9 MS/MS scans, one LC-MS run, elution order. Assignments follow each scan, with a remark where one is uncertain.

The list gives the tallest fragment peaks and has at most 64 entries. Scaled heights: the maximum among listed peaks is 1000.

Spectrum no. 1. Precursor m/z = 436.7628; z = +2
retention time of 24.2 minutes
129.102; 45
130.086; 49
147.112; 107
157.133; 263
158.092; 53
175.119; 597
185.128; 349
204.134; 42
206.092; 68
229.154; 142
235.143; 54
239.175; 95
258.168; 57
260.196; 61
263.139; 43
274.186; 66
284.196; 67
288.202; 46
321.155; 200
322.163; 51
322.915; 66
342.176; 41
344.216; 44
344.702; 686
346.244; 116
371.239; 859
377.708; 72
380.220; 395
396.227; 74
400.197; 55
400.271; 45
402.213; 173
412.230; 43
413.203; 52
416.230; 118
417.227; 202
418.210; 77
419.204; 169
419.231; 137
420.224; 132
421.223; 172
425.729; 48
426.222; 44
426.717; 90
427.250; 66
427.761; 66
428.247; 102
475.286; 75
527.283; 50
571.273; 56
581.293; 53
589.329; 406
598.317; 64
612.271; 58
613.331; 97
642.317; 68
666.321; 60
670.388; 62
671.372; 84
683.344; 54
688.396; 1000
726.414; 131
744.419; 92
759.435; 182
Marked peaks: 147.112 is y1; 346.244 is y3; 475.286 is y4; 589.329 is y5; 688.396 is y6; 344.702 is y6(2+); 759.435 is y7; 380.220 is y7(2+); 185.128 is b2; 284.196 is b3; 527.283 is b5; 598.317 is b6; 726.414 is b7; 129.102 is y1-H2O; 130.086 is y1-NH3; 671.372 is y6-NH3; 581.293 is b6-NH3; 157.133 is a2; 427.761 is prec-H2O(2+); 428.247 is prec-NH3(2+)
Shortlist:
  LAVNQ[Deamidated]AKK [98%]

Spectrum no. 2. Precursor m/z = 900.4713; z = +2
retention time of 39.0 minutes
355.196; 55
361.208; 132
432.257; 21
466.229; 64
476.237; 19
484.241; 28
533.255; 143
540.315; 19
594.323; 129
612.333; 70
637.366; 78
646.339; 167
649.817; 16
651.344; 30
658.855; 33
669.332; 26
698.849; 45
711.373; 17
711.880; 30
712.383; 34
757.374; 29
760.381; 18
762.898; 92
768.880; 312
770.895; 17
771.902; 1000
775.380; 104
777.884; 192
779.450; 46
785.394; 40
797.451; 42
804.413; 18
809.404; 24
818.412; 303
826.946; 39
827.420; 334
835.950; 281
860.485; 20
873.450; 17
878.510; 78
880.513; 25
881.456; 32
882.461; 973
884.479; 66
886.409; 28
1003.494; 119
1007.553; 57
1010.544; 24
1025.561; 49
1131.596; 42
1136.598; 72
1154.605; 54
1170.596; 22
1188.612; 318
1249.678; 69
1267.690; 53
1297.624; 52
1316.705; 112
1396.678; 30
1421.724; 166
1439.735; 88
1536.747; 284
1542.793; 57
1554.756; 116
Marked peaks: 361.208 is y3; 476.237 is y4; 533.255 is y5; 646.339 is y6; 775.380 is y7; 1003.494 is y9; 1131.596 is y10; 1188.612 is y11; 1316.705 is y12; 658.855 is y12(2+); 1542.793 is y14; 771.902 is y14(2+); 835.950 is y15(2+); 355.196 is b3; 484.241 is b4; 612.333 is b5; 797.451 is b7; 1025.561 is b9; 1154.605 is b10; 1267.690 is b11; 1439.735 is b13; 1554.756 is b14; 777.884 is b14(2+); 827.420 is b15(2+); 757.374 is y7-H2O; 886.409 is y8-H2O; 1170.596 is y11-H2O; 762.898 is y14-H2O(2+); 826.946 is y15-H2O(2+); 466.229 is b4-H2O; 594.323 is b5-H2O; 651.344 is b6-H2O; 878.510 is b8-H2O; 1007.553 is b9-H2O; 1136.598 is b10-H2O; 1249.678 is b11-H2O; 1421.724 is b13-H2O; 711.373 is b13-H2O(2+); 1536.747 is b14-H2O; 768.880 is b14-H2O(2+); 818.412 is b15-H2O(2+); 540.315 is int. PQ[Deamidated]KGK
Shortlist:
  EKPQ[Deamidated]KGKVEEIGDDVK [98%]

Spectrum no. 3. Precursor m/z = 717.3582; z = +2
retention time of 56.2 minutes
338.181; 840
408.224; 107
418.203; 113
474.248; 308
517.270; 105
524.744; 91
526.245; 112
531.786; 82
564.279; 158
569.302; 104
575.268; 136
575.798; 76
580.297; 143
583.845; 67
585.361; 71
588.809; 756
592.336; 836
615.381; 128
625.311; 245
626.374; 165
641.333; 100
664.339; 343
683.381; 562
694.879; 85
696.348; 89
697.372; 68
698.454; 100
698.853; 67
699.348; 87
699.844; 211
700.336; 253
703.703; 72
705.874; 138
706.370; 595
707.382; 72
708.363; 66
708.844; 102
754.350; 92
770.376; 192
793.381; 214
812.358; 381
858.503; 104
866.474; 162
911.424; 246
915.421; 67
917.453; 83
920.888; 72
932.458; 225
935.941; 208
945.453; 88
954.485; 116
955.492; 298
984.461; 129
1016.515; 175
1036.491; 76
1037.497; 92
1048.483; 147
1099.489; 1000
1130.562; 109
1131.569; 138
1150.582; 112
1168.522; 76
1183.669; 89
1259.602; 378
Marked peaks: 418.203 is y3; 517.270 is y4; 664.339 is y5; 793.381 is y6; 531.786 is y8(2+); 588.809 is y9(2+); 641.333 is b6; 770.376 is b7; 917.453 is b8; 1016.515 is b9; 1130.562 is b10; 1259.602 is b11; 932.458 is y7-NH3; 580.297 is y9-NH3(2+); 708.844 is prec-NH3(2+); 1131.569 is b10 M+1
Shortlist:
  AGQ[Deamidated]NIREFVNER [98%]

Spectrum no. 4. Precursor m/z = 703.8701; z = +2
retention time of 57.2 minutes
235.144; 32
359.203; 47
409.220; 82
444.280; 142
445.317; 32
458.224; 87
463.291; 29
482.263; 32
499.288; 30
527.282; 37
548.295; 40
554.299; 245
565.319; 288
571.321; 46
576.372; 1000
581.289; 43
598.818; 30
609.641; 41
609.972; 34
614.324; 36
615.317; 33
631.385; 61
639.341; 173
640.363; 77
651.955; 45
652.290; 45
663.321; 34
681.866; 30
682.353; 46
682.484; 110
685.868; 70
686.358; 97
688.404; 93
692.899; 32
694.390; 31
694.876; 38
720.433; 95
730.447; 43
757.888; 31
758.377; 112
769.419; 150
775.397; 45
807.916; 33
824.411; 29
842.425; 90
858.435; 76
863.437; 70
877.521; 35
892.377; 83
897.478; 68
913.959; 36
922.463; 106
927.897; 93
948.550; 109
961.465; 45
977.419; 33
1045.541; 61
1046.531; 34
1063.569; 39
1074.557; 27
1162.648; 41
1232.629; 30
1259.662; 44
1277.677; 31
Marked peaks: 409.220 is y3; 565.319 is y4; 554.299 is y9(2+); 527.282 is b5; 842.425 is b8; 1232.629 is b11; 548.295 is y4-NH3; 663.321 is y5-NH3; 863.437 is y7-NH3; 824.411 is b8-H2O; 499.288 is a5
Shortlist:
  LGENITVN[Deamidated]RFSR [80%]

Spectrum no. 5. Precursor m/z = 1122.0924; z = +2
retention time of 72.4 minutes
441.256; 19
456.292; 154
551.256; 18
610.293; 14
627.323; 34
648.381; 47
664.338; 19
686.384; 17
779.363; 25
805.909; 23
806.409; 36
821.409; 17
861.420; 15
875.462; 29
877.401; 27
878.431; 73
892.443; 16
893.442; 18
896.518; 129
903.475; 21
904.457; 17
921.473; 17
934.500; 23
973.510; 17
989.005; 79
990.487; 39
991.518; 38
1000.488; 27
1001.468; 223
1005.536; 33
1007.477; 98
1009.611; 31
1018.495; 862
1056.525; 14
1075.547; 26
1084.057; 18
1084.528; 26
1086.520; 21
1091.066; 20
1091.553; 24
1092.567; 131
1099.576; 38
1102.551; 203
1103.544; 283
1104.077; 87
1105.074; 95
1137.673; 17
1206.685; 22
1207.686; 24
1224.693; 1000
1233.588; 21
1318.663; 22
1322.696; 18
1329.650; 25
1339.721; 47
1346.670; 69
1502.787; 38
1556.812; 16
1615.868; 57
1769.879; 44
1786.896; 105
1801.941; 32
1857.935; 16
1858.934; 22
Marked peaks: 456.292 is y4; 686.384 is y6; 896.518 is y8; 1009.611 is y9; 1137.673 is y10; 1224.693 is y11; 1339.721 is y12; 1502.787 is y13; 1615.868 is y14; 1801.941 is y16; 441.256 is b4; 627.323 is b6; 903.475 is b8; 1018.495 is b9; 1233.588 is b11; 1346.670 is b12; 1556.812 is b14; 1786.896 is b16; 1857.935 is b17; 1206.685 is y11-H2O; 1322.696 is y12-NH3; 610.293 is b6-NH3; 1000.488 is b9-H2O; 1001.468 is b9-NH3; 1329.650 is b12-NH3; 1769.879 is b16-NH3; 1207.686 is y11-H2O M+1; 1858.934 is b17 M+1
Shortlist:
  NGIRGEIYDSQLPITEAPLR with an M+1 precursor [60%]
  NGIRGEIYDSQLPITEAPIR with an M+1 precursor [40%]
Leucine and isoleucine cannot be told apart here.

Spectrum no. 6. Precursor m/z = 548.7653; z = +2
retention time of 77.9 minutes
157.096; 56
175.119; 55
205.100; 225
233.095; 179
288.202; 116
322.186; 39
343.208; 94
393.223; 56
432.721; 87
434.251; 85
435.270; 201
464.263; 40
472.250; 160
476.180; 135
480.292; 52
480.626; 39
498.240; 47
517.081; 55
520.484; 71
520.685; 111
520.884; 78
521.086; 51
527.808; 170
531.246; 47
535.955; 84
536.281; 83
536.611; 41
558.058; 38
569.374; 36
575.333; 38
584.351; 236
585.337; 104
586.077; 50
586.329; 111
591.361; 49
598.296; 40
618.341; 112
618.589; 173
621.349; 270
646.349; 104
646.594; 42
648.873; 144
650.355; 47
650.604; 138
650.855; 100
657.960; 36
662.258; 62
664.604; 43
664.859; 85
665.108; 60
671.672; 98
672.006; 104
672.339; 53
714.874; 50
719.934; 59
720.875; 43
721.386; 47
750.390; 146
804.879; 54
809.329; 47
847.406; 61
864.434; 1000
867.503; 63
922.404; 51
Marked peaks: 175.119 is y1; 288.202 is y2; 435.270 is y3; 621.349 is y4; 750.390 is y5; 864.434 is y6; 432.721 is y6(2+); 498.240 is y7(2+); 233.095 is b2; 476.180 is b4; 662.258 is b5; 809.329 is b6; 922.404 is b7; 847.406 is y6-NH3; 205.100 is a2
Shortlist:
  TMNQ[Deamidated]WFLR [99%]

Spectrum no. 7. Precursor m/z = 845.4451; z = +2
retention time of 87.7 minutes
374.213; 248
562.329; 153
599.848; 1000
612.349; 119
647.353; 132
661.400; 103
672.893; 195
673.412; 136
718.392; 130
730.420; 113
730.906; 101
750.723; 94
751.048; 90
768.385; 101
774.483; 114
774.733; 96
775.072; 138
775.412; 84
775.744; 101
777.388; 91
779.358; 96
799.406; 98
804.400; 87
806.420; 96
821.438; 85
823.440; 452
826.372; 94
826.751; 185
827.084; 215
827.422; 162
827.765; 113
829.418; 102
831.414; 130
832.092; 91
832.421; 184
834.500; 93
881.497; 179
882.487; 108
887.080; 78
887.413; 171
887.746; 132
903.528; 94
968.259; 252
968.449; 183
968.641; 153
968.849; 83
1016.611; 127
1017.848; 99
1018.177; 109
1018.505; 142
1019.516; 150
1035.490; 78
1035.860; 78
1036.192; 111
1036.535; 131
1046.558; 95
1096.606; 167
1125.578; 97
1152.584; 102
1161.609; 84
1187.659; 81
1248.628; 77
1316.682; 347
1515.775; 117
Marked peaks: 374.213 is y3; 599.848 is y10(2+); 730.906 is y12(2+); 832.421 is b7; 1187.659 is b10; 1316.682 is b11; 1515.775 is b13
Shortlist:
  TQFDAIRQ[Deamidated]ILEAQR [40%]

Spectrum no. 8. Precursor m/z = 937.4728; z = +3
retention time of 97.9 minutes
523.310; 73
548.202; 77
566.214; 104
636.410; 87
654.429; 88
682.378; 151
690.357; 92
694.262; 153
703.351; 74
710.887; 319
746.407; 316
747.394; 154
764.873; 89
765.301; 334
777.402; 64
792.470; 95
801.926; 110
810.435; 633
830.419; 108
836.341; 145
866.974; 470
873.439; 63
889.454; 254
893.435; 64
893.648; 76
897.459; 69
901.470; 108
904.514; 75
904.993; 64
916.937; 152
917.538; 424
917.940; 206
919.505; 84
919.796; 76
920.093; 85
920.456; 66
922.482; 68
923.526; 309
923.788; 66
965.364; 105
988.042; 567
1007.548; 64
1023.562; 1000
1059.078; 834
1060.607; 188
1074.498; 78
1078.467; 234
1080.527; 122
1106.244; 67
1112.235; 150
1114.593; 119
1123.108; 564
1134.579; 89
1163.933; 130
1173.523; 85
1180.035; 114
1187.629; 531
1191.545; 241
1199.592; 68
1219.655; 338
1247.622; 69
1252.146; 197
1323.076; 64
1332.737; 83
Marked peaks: 523.310 is y10(2+); 682.378 is y13(2+); 710.887 is y14(2+); 746.407 is y15(2+); 810.435 is y16(2+); 866.974 is y17(2+); 923.526 is y18(2+); 988.042 is y19(2+); 1023.562 is y20(2+); 1059.078 is y21(2+); 1123.108 is y22(2+); 1187.629 is y23(2+); 1252.146 is y24(2+); 889.454 is y25(3+); 566.214 is b5; 694.262 is b6; 765.301 is b7; 836.341 is b8; 1078.467 is b10; 1191.545 is b11; 801.926 is y16-NH3(2+); 1114.593 is y22-NH3(2+); 548.202 is b5-H2O
Shortlist:
  GSYEEQAAELIQAGGFNKPVAAFISGR [99%]

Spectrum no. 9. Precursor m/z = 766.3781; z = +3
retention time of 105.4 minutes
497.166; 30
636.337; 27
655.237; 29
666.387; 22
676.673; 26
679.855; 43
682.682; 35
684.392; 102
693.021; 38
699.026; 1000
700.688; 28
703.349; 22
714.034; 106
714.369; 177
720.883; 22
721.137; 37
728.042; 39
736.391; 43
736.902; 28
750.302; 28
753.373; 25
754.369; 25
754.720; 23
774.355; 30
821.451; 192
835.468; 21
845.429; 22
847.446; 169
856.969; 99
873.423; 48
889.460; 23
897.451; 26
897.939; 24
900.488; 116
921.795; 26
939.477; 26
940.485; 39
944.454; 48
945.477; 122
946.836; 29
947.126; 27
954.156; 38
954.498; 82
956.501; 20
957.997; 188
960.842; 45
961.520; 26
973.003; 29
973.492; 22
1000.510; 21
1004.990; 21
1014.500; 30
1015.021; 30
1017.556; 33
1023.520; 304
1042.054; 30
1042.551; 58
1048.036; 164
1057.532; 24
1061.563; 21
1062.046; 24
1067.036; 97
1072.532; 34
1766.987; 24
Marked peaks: 774.355 is y6; 873.423 is y7; 944.454 is y8; 1057.532 is y9; 636.337 is y11(2+); 679.855 is y12(2+); 736.391 is y13(2+); 821.451 is y15(2+); 856.969 is y16(2+); 900.488 is y17(2+); 957.997 is y18(2+); 1023.520 is y19(2+); 682.682 is y19(3+); 1067.036 is y20(2+); 497.166 is b4; 655.237 is b6; 1014.500 is y19-H2O(2+); 1015.021 is y19-NH3(2+); 750.302 is b7-H2O
Shortlist:
  YSMDSAIGLSTLLAVGEEHFR with an M+1 precursor [99%]

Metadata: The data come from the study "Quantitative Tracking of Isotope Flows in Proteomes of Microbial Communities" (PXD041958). The study develops a proteomic stable isotope probing method that identifies and quantifies 15N incorporation into thousands of proteins from microbial community samples. It was validated with acid mine drainage biofilm standards of known 15N enrichment and then used to follow 15N flow from established into regrowing biofilms over time. These runs are repeat injections of one dynamic SIP sample at the first time point. Recorded for this sample: organism: acid mine drainage microbial community; material: biofilm; time: time point 0; setting: laboratory bioreactor, 40 °C, aerobic. enzyme=trypsin. For these measurements the instrument was LTQ Orbitrap Velos and fragmentation was done by CID.